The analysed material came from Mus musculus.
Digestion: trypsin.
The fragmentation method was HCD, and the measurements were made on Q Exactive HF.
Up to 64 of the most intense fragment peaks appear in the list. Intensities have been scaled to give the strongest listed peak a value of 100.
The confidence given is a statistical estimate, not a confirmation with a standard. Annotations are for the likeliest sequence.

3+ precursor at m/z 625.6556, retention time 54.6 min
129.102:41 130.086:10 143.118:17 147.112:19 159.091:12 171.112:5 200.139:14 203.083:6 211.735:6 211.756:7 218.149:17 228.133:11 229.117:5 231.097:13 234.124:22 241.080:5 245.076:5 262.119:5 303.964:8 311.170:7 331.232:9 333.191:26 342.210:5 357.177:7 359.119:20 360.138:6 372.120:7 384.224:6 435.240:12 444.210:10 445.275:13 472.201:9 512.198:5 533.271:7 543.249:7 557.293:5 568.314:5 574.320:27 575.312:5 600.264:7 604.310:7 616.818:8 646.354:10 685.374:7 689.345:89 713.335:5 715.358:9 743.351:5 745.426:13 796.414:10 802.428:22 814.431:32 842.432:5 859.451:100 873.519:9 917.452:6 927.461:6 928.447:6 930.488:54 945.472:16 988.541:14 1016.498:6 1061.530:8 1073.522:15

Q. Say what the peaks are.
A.
m/z 859.451: y8
m/z 689.345: y6
m/z 930.488: y9
m/z 129.102: y1-H2O
m/z 814.431: b7
m/z 574.320: y5
m/z 802.428: y7
m/z 359.119: DEN internal
m/z 147.112: y1
m/z 143.118: GL-CO internal
m/z 218.149: y2
m/z 945.472: b8
m/z 1073.522: b10
m/z 200.139: y2-H2O
m/z 231.097: TE internal
m/z 445.275: y4
m/z 228.133: NL internal
m/z 130.086: y1-NH3
m/z 796.414: b7-H2O
m/z 472.201: LDEN internal
m/z 331.232: y3
m/z 1061.530: y10
m/z 357.177: ENI internal
m/z 928.447: b8-NH3
m/z 203.083: MA internal
m/z 360.138: TEE internal
m/z 927.461: b8-H2O
m/z 1016.498: b9
m/z 245.076: DE internal
m/z 842.432: y8-NH3
m/z 342.210: b3
m/z 171.112: GL internal
m/z 557.293: y5-NH3
m/z 229.117: LD internal

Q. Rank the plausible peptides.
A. VKNLTEEMAGLDENIAK
Probability correct: 99%
Likely interfering peptide: NFDKVLAEWK (2+), giving b2 262.119, y2 333.191, y4 533.271, b5 604.310, y5 646.354, y6 745.426, y7 873.519, y8 988.541